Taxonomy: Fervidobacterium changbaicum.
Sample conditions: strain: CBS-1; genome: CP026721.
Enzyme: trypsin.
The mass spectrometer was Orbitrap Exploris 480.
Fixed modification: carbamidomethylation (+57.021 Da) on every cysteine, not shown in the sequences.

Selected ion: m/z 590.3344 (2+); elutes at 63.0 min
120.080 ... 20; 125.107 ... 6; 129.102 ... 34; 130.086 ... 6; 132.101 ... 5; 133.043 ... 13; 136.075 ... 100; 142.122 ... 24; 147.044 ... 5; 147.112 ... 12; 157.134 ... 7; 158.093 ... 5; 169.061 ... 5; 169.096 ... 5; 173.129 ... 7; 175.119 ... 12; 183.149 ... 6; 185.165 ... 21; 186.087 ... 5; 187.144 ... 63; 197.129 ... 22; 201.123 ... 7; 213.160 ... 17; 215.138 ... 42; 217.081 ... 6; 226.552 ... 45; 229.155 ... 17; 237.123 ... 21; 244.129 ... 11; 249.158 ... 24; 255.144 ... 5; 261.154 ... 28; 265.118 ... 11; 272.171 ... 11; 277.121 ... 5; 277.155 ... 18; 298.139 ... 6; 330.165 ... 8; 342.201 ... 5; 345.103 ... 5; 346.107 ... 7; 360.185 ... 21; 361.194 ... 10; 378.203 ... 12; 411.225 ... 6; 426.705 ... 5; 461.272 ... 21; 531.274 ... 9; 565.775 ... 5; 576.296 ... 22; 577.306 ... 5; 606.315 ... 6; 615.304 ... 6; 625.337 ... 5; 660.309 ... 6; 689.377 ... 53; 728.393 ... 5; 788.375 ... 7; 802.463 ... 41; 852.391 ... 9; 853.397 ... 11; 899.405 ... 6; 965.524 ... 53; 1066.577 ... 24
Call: ITYLLDSINK
P(correct): 0.85
Alternative assignments: another sequence or form [0.15]
PTMs: none | Calculated monoisotopic mass: 1178.6547 Da | Explained intensity: 62% | Bonds covered: 8 of 9 | Observed mass: 1178.654 Da | Residues whose order the peaks leave open: S7-I8
Marked peaks:
y1-18: 129.102
y1-17: 130.086
Y immonium: 136.075
y1: 147.112
int(SI-28): 173.129
a2: 187.144
b2-18: 197.129
int(SI): 201.123
b2: 215.138
int(TY-28): 237.123
y2-17: 244.129
int(YL-28): 249.158
y2: 261.154
int(TY): 265.118
int(YL): 277.155
int(LLD): 342.201
b3: 378.203
y4: 461.272
y5: 576.296
y6: 689.377
y7: 802.463
y8: 965.524
y9: 1066.577